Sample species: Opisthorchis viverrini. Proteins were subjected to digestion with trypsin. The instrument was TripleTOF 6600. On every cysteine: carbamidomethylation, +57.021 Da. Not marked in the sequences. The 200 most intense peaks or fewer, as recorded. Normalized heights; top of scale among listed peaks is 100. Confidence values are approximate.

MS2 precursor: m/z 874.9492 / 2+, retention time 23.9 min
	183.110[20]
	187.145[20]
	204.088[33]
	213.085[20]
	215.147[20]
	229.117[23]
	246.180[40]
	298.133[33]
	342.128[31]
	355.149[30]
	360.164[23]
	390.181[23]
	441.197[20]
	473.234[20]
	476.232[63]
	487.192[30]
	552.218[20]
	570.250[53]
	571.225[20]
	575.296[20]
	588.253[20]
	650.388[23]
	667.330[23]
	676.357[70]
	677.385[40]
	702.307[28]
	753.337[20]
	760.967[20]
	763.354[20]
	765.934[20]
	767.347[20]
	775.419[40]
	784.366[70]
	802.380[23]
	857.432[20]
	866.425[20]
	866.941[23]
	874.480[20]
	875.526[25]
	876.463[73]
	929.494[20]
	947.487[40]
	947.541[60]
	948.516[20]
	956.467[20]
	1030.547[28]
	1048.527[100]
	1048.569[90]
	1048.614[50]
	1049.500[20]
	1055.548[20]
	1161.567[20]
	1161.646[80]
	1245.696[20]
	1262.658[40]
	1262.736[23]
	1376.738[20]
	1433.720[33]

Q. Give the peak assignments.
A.
246.18  y2 +VK
476.23  y4 +DD
575.30  y5 +V
676.36  y6 +T
775.42  y7 +V
947.49  y9 +AT
1048.57  y10 +T
1161.65  y11 +L
1262.66  y12 +T
1376.74  y13 +N
1433.72  y14 +G
229.12  b2 +EV
588.25  b6
802.38  b8 +LT
929.49  y9-H2O
1030.55  y10-H2O
1245.70  y12-NH3
298.13  b3-H2O
355.15  b4-H2O
570.25  b6-H2O
571.23  b6-NH3
784.37  b8-H2O
956.47  b10-H2O
1055.55  b11-H2O
866.43  precursor-NH3^2+
866.94  precursor-NH3^2+ M+1

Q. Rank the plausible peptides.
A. EVSGNTLTATVTVDDVK
How sure: 99%

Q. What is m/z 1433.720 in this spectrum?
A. The annotation at m/z 1433.720 is y14, which stands for the last 14 residues (GNTLTATVTVDDVK), charge 1+.

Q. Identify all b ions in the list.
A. b2, b6 and b8.

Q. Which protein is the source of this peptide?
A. Lipocalin / cytosolic fatty-acid binding protein (X801_07402, A0A1S8WQL3), residues 108 to 124.